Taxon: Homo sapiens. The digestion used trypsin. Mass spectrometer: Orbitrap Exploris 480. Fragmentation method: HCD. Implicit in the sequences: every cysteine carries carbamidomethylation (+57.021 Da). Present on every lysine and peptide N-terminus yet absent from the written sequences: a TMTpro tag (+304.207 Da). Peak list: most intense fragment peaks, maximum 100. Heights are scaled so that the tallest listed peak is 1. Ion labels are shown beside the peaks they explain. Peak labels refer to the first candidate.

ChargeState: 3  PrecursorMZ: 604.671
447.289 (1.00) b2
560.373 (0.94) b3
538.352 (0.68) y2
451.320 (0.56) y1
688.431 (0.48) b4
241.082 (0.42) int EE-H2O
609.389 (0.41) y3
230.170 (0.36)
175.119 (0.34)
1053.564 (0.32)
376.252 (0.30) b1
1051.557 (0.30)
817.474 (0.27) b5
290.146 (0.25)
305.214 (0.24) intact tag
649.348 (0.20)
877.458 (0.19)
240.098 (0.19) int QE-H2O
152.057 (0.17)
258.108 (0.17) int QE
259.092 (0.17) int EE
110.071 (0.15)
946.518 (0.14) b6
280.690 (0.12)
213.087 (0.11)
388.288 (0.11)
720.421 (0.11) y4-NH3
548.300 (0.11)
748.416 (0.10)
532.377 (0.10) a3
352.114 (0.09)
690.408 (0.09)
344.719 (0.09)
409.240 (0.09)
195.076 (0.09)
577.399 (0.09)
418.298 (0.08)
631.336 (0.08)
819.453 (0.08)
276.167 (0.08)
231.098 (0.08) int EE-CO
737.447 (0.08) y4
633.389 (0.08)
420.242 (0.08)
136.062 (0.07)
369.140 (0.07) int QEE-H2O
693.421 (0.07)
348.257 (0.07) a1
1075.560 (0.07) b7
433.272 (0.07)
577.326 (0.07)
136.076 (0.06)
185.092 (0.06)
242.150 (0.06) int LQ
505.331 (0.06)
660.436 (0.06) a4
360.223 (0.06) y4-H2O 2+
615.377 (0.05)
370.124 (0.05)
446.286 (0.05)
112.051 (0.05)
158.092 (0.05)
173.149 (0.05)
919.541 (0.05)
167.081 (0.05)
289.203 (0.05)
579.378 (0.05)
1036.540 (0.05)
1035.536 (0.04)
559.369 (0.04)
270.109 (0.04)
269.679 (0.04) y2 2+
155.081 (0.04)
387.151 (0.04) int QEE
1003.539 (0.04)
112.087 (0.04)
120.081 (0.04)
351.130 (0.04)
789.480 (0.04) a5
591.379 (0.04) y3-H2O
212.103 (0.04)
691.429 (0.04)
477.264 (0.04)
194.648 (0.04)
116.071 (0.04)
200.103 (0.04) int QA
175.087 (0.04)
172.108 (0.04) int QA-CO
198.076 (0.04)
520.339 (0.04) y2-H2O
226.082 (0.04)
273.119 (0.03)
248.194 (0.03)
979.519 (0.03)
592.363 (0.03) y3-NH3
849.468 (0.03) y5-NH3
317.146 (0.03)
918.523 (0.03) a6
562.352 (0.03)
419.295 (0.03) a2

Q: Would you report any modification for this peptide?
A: Negative.

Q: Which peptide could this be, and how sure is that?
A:
1. AALQEEEQASK, 99%